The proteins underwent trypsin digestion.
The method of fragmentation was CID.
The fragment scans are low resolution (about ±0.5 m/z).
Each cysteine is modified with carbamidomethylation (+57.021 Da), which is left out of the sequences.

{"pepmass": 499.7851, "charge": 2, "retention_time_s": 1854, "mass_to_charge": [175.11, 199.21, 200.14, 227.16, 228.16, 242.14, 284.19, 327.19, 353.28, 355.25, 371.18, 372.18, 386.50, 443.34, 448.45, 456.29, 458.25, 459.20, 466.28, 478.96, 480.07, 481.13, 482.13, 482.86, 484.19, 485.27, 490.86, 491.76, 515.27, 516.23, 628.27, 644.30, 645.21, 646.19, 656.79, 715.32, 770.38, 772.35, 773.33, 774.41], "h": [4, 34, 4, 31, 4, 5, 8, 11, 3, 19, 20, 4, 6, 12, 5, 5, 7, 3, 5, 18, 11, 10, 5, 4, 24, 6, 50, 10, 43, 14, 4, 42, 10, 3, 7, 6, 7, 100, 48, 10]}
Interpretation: LLGAEGSPVR
Conf.: almost certain, 99%
Close rivals: nothing close
Formula: C43H75N13O14
Monoisotopic mass: 997.5556 Da
Precursor mass error: +0.0 ppm
Share of listed intensity explained: 82%
Bond coverage: 8 of 9
Precursor neutral mass: 997.556 Da
Order not fixed by the main ion series: P8-V9
Ions assigned: y1 (175.11), a2 (199.21), b2 (227.16), b3 (284.19), a4 (327.19), y3-H2O (353.28), b4 (355.25), y3 (371.18), y3 iso1 (372.18), y9(2+) (443.34), a5 (456.29), y4 (458.25), b5-H2O (466.28), b5 (484.19), b5 iso1 (485.27), precursor-H2O(2+) (490.86), y5 (515.27), y5 iso1 (516.23), b7 (628.27), y6 (644.30), y6 iso1 (645.21), y7 (715.32), y8 (772.35), y8 iso1 (773.33)